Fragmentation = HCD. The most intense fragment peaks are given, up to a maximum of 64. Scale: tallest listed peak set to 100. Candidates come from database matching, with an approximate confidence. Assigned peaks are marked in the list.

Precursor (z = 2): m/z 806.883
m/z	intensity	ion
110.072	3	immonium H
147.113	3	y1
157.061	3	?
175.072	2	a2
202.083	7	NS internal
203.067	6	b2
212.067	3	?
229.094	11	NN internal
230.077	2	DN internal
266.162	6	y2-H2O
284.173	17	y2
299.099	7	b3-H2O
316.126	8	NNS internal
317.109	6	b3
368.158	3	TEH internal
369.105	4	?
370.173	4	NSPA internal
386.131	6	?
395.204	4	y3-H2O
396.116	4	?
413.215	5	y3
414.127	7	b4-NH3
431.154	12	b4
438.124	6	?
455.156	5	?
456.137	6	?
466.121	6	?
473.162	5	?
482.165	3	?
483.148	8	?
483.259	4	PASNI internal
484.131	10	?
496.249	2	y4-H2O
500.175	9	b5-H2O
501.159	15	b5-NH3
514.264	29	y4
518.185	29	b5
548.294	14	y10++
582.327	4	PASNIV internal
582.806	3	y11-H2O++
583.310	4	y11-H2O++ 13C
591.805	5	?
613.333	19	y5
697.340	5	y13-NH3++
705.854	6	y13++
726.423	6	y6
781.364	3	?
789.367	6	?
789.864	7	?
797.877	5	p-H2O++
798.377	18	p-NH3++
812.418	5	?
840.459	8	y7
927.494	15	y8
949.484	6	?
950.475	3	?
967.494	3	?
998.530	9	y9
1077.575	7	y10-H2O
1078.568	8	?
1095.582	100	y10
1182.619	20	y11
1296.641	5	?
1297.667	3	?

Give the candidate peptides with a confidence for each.
  SDNNSPASNIVTEHK: very high

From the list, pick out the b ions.
b2, b3, b4 and b5.

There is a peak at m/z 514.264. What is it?
The ion y4 accounts for m/z 514.264: the last 4 residues (TEHK), charge 1+.